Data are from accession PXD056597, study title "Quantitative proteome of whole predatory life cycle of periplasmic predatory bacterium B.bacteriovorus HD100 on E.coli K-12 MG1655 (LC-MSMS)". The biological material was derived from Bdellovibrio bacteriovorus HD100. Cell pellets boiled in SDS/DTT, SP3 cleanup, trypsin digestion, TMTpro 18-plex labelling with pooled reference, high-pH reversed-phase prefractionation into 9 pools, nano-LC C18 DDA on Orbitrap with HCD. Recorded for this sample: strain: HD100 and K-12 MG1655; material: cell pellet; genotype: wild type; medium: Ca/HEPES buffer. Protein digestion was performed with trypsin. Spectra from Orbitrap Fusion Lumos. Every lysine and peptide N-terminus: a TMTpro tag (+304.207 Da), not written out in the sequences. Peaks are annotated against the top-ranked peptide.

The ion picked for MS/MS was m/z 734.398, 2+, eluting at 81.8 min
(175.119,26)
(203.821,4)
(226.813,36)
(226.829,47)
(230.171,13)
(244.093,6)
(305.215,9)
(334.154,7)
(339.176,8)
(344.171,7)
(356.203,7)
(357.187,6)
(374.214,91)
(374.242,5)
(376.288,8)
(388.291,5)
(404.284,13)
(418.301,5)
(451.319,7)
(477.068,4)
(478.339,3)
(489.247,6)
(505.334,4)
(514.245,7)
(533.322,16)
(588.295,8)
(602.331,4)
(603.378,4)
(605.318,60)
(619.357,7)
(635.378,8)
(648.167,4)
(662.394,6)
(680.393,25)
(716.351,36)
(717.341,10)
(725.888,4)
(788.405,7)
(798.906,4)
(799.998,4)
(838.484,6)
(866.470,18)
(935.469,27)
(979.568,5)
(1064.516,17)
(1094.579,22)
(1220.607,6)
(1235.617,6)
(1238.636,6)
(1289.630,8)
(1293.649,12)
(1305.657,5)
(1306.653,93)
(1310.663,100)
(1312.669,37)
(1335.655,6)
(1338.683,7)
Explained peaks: y1 +R 175.12, y3 +QA 374.21, y4 +D 489.25, y5 +L 602.33, y6 +W 788.41, y7 +F 935.47, y8 +E 1064.52, b1 +V 404.28, b2 +E 533.32, b3 +F 680.39, b4 +W 866.47, b5 +L 979.57, b6 +D 1094.58, y3-H2O 356.20, y3-NH3 357.19, b3-H2O 662.39, a1 376.29, a2 505.33, precursor-NH3 2+ 725.89, cleaved tag 305.22
Rank 1: VEFWLDQAR
Conf.: near certain, 99%
Not ruled out: nothing close
PTMs: only the fixed ones | Calculated mass: 1466.7843 Da | Share of listed intensity explained: 35% | Protein match: Predicted Zn-dependent protease (Bd0699, Q6MPY9) | Stretches of unproven order: Q7-A8